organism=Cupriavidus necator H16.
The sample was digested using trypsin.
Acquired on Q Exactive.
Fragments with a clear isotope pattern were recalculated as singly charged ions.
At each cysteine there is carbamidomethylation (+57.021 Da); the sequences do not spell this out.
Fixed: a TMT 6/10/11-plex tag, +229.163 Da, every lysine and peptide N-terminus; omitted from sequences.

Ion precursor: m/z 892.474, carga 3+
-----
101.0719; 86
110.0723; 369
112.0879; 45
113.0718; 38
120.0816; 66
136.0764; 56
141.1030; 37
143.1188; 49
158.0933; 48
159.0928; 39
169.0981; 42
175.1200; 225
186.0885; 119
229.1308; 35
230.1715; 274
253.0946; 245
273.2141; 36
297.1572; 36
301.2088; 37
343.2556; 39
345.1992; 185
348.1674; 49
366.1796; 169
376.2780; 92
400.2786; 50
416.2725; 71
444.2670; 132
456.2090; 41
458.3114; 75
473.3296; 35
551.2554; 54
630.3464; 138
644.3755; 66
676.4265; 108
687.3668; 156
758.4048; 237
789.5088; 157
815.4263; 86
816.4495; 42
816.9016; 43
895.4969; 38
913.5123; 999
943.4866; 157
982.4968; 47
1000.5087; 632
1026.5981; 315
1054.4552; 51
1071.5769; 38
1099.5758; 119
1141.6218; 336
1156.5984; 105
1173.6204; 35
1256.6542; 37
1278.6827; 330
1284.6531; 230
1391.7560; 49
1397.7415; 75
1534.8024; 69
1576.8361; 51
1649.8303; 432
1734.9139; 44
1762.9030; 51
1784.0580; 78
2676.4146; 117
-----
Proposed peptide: DVWGAGQGVGQIHDIPTAGEIVAR, secure, 99%
Formula: C115[13C]4H188N33[15N]O36; Calculated mass: 2674.4030 Da; Cleavages seen: 18 of 23; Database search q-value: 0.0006; Taxon: Cupriavidus necator; Observed mass: 2674.400 Da; Residues whose order the peaks leave open: P16-A18, G19-E20, I21-A23
Fragment annotation:
m/z 101.0719: imm Q
m/z 110.0723: imm H
m/z 112.0879: imm R-NH3
m/z 158.0933: y1-NH3
m/z 159.0928: imm W
m/z 175.1200: y1
m/z 186.0885: internal GQ
m/z 229.1308: y2-NH3
m/z 230.1715: intact tag
m/z 253.0946: internal HD
m/z 345.1992: b1
m/z 366.1796: internal IHD
m/z 416.2725: a2
m/z 444.2670: b2
m/z 456.2090: internal PTAGE
m/z 458.3114: y4
m/z 630.3464: b3
m/z 644.3755: y6
m/z 687.3668: b4
m/z 758.4048: b5
m/z 815.4263: b6
m/z 816.9016: b14-NH3^2+
m/z 895.4969: y9-H2O
m/z 913.5123: y9
m/z 943.4866: b7
m/z 982.4968: b8-H2O
m/z 1000.5087: b8
m/z 1026.5981: y10
m/z 1071.5769: a9
m/z 1099.5758: b9
m/z 1141.6218: y11
m/z 1156.5984: b10
m/z 1256.6542: a11
m/z 1278.6827: y12
m/z 1284.6531: b11
m/z 1391.7560: y13
m/z 1397.7415: b12
m/z 1534.8024: b13
m/z 1576.8361: y15
m/z 1649.8303: b14
m/z 1734.9139: a15
m/z 1762.9030: b15